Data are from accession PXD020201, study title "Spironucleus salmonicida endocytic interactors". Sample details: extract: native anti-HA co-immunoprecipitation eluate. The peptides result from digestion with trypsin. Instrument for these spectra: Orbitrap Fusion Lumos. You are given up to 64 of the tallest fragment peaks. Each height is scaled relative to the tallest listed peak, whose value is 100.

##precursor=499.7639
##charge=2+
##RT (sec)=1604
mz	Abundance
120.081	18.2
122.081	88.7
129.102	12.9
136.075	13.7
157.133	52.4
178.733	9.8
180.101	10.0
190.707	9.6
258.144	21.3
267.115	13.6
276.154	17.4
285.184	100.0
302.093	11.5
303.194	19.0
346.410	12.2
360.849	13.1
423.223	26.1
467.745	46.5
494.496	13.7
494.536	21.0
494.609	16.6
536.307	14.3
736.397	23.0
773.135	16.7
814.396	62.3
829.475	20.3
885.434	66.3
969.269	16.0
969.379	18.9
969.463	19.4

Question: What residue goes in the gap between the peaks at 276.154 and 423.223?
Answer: They sit 147.069 apart, and that matches phenylalanine (F) (residue mass 147.068).

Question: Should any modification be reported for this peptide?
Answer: No, none to report.

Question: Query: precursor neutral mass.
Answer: It comes to 997.513 Da, via (m/z − 1.00728) × 2.

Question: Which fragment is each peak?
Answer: 276.154: y2 +EK; 423.223: y3 +F; 536.307: y4 +L; 814.396: y6 +DY; 885.434: y7 +A; 129.102: y1-H2O; 258.144: y2-H2O; 157.133: a2; 120.081: immonium F; 136.075: immonium Y

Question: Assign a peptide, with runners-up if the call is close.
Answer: LADYLFEK
Posterior probability: 99%